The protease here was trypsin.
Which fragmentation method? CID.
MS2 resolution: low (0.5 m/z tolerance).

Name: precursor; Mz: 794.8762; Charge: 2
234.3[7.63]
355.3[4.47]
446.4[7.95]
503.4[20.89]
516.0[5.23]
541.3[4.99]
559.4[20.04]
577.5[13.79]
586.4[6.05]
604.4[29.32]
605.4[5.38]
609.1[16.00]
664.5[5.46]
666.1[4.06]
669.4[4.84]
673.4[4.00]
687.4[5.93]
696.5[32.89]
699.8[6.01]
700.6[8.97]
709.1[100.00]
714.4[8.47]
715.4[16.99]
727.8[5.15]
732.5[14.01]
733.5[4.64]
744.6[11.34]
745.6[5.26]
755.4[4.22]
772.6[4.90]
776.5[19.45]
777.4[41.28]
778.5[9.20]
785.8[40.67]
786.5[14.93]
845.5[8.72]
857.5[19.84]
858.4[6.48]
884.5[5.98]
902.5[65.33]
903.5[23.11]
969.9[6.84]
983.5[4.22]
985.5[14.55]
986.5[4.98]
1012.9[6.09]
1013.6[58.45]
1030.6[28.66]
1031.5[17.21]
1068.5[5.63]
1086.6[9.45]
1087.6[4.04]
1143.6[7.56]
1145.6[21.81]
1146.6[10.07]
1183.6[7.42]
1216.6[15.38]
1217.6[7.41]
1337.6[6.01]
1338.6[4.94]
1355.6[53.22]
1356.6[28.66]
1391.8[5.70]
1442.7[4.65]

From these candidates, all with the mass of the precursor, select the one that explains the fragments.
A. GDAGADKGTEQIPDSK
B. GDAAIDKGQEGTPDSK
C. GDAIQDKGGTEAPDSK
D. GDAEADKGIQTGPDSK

Selected: D, GDAEADKGIQTGPDSK.

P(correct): 99%
Peaks accounted for:
- 234.3: y2
- 355.3: b4-H2O
- 446.4: y4
- 503.4: y5
- 516.0: y10++
- 541.3: b6-H2O
- 559.4: b6
- 586.4: y6-H2O
- 604.4: y6
- 605.4: y6 M+1
- 609.1: y12++
- 669.4: b7-H2O
- 673.4: y13++
- 687.4: b7
- 709.1: y14++
- 714.4: y7-H2O
- 715.4: y7-NH3
- 732.5: y7
- 733.5: y7 M+1
- 785.8: p-H2O++
- 845.5: y8
- 857.5: b9
- 858.4: b9 M+1
- 884.5: y9-H2O
- 902.5: y9
- 903.5: y9 M+1
- 985.5: b10
- 986.5: b10 M+1
- 1013.6: y10-NH3
- 1030.6: y10
- 1031.5: y10 M+1
- 1068.5: b11-H2O
- 1086.6: b11
- 1087.6: b11 M+1
- 1143.6: b12
- 1145.6: y11
- 1146.6: y11 M+1
- 1216.6: y12
- 1217.6: y12 M+1
- 1337.6: b14-H2O
- 1355.6: b14
- 1356.6: b14 M+1
- 1442.7: b15